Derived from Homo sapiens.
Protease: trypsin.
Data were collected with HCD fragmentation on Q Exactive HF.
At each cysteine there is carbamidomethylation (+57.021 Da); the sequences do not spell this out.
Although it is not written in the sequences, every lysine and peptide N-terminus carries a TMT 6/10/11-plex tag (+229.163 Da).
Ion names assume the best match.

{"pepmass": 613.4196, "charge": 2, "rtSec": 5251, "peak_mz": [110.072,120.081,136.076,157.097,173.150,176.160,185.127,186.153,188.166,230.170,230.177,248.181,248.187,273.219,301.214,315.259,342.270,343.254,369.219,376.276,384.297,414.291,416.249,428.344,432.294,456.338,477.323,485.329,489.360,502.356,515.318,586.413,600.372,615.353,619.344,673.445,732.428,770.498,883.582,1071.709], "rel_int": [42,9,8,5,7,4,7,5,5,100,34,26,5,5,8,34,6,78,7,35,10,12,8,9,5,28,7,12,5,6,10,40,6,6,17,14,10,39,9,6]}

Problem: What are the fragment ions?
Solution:
m/z 376.276: y1 +K
m/z 489.360: y2 +L
m/z 586.413: y3 +P
m/z 673.445: y4 +S
m/z 770.498: y5 +P
m/z 883.582: y6 +L
m/z 343.254: b1 +L
m/z 456.338: b2 +L
m/z 315.259: a1
m/z 428.344: a2
m/z 230.170: whole tag

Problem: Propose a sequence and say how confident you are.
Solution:
  LLPSPLK 0.99

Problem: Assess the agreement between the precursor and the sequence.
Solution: Calculated m/z 613.4178 implies an error of +2.9 ppm.